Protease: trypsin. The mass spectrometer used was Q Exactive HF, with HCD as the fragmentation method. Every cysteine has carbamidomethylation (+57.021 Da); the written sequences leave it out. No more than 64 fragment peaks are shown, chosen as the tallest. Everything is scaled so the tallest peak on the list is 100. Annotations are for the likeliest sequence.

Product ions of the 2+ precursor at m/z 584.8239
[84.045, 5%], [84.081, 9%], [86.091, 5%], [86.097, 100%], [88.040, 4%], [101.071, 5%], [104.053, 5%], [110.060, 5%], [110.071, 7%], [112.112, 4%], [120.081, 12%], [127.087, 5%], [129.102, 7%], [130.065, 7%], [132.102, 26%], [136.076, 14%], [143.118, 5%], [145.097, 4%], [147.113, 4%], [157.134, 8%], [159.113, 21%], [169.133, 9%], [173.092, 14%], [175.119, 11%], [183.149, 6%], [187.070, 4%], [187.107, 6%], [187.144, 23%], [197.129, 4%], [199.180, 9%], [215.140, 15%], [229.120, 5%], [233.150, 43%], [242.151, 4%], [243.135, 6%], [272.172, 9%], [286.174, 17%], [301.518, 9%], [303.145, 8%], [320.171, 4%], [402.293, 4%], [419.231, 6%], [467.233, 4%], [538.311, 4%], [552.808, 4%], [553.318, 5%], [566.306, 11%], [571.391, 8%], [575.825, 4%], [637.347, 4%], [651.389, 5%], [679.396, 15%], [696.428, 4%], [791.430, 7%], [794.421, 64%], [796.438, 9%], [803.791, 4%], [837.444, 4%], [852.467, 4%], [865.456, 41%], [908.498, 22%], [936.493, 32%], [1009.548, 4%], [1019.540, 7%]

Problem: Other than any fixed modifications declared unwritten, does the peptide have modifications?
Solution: None to report.

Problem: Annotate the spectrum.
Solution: 132.102 [y1], 233.150 [y2], 320.171 [b2], 467.233 [b3], 566.306 [b4], 679.396 [b5], 794.421 [b6], 865.456 [b7], 936.493 [b8], 215.140 [y2-H2O], 286.174 [y3-H2O], 303.145 [b2-NH3], 1019.540 [b9-H2O], 538.311 [a4], 908.498 [a8], 575.825 [prec-H2O++], 145.097 [AT-CO internal], 173.092 [AT internal], 187.070 [DA internal], 229.120 [ID internal], 86.097 [imm(L/I)], 88.040 [imm(D)], 120.081 [imm(F)], 136.076 [imm(Y)]

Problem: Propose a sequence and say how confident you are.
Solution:
* YRFVIDAATI (prob. 0.99)